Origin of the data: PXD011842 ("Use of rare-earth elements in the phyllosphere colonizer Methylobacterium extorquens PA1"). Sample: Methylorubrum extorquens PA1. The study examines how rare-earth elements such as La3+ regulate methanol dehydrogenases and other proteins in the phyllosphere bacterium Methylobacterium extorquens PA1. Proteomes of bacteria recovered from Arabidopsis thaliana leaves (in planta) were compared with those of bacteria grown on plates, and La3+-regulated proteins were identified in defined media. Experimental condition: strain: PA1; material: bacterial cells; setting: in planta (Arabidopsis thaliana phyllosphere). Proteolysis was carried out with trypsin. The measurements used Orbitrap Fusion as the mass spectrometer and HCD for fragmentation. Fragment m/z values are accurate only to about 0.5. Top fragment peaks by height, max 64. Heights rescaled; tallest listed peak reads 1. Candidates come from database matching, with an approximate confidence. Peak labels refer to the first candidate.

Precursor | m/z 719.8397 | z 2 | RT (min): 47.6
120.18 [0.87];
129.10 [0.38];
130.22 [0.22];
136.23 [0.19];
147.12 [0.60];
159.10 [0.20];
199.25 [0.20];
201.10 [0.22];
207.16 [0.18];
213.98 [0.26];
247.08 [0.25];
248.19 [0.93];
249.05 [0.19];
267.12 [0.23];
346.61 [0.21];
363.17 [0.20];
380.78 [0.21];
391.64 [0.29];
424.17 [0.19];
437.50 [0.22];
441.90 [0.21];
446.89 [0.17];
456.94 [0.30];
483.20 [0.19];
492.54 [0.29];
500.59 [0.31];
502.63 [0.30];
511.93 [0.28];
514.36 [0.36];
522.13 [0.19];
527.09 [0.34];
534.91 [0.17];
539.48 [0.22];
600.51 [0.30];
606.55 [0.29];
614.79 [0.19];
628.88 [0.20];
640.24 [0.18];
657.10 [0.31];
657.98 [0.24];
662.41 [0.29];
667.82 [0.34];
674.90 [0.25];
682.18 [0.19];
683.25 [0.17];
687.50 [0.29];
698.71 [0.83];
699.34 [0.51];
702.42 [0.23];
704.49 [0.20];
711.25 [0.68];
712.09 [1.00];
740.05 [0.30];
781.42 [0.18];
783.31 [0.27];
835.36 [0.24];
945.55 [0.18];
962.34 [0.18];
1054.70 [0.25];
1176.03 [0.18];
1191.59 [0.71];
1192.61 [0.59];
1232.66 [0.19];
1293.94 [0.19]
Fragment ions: {"120.18": "Imm-F", "129.10": "y1-H2O", "147.12": "y1", "248.19": "y2", "363.17": "y3", "483.20": "b4-NH3", "527.09": "y9++", "640.24": "y5-NH3", "657.10": "y5", "1191.59": "b10", "1192.61": "b10 13C"}
Candidate: (+43.01)-EGRNPNAFFDTK
Estimated probability: 80%
Precursor neutral mass: 1437.665 Da